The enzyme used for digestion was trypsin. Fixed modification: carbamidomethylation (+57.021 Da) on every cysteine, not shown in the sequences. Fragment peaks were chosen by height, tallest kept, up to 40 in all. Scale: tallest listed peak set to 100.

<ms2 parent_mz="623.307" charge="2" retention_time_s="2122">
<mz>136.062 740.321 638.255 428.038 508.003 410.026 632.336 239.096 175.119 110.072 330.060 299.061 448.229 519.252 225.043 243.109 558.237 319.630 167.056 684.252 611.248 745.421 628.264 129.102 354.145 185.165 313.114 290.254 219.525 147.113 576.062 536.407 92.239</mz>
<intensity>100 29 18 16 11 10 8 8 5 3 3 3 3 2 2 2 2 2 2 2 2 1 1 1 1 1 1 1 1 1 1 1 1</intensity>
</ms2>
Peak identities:
y1 175.119
y5 519.252
y6 632.336
y7 745.421
Best hit: EEGGQILTGGER
Reliability: 0.90
PTMs: none
Chemical formula: C50H84N16O21
Intensity explained: 7%
Bonds covered: 4 of 11
Neutral mass: 1244.599 Da
Stretches of unproven order: E1-Q5, T8-E11